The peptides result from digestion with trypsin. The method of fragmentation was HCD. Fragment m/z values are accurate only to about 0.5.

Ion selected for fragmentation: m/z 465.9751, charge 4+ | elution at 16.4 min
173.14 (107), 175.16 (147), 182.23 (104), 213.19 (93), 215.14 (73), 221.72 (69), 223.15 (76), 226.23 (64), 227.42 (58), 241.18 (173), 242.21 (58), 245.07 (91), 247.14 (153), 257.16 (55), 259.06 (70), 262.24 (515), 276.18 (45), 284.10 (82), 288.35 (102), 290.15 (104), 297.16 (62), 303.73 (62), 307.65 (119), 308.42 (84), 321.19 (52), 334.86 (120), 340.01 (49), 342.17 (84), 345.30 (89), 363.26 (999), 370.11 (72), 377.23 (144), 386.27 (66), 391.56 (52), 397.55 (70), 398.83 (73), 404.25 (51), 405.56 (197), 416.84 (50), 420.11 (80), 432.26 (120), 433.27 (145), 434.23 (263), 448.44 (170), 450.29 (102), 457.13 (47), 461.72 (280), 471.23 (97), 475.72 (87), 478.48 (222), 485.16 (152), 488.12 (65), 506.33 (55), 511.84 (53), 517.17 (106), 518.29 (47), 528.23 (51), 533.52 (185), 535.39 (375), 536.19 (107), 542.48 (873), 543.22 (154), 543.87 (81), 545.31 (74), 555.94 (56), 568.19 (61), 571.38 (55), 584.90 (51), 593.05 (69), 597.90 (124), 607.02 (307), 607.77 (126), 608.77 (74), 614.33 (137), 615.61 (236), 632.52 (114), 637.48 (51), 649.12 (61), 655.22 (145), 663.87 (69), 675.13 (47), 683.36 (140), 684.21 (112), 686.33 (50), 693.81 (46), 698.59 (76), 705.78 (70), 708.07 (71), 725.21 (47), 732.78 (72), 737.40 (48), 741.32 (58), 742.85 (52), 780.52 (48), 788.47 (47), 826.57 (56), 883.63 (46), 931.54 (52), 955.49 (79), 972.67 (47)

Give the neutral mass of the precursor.
1859.871 Da, i.e. (m/z − 1.00728) × 4.

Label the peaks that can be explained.
175.16 y1+ +R
262.24 y2+ +S
363.26 y3+ +T
182.23 y3++
535.39 y5+ +GD
377.23 b6++
434.23 b7++ +N
485.16 b8++ +T
542.48 b9++ +D
607.02 b10++ +E
663.87 b11++ +N
345.30 y3-H2O+
241.18 b2-NH3+
450.29 b4-H2O+
533.52 b9-H2O++
597.90 b10-H2O++
683.36 b12-H2O++
461.72 p-H2O++++

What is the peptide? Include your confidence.
TRPLRENTDENGDTSR (prob. 0.99)

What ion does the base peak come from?
The ion observed at m/z 363.26 is y3+. It represents the last 3 residues (TSR), charge 1+.

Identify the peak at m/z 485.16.
The peak at m/z 485.16 is assigned to b8++, which represents the first 8 residues (TRPLRENT), charge 2+.

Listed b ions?
b6, b7, b8, b9, b10 and b11.

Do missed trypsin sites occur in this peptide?
Cleavage was missed after R5, for a total of 1.